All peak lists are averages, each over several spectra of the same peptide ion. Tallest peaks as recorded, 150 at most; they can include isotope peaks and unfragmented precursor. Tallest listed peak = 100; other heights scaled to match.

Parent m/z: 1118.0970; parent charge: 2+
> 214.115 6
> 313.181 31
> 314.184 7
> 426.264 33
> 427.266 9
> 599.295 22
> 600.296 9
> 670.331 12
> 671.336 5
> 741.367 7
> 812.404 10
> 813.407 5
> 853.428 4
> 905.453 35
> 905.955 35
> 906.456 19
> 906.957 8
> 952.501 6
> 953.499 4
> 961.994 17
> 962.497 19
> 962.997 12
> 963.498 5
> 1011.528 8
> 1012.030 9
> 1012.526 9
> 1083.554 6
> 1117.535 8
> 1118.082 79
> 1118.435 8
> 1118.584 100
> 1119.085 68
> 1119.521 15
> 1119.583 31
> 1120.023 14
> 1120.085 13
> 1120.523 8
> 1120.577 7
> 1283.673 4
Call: NVVLPTGGDVSIASIAAAPEPEK (prob. 90%)
Mods: none; Elemental formula: C98H163N25O34; Calculated monoisotopic mass: 2234.1794 Da; Intensity explained: 90%; Bond coverage: 10 of 22; Residues the ladder does not order: N1-V2, P5-D9, S11-I12, A13-I15, P19-K23
What each peak is: b2 214.115, b3 313.181, b3 M+1 314.184, b4 426.264, b4 M+1 427.266, y5 599.295, y5 M+1 600.296, y6 670.331, y6 M+1 671.336, y7 741.367, y8 812.404, y8 M+1 813.407, b9 853.428, y19++ 905.453, y19++ M+1 905.955, y19++ M+2 906.456, y19++ M+3 906.957, b10 952.501, b10 M+1 953.499, y20++ 961.994, y20++ M+1 962.497, y20++ M+2 962.997, y20++ M+3 963.498, y21++ 1011.528, y21++ M+1 1012.030, y21++ M+2 1012.526, y11 1083.554, p++ 1118.082, p++ M+1 1118.584, p++ M+2 1119.085, p++ M+3 1119.583, y13 1283.673

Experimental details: The origin of the sample is Zea mays. The data were collected using CID fragmentation.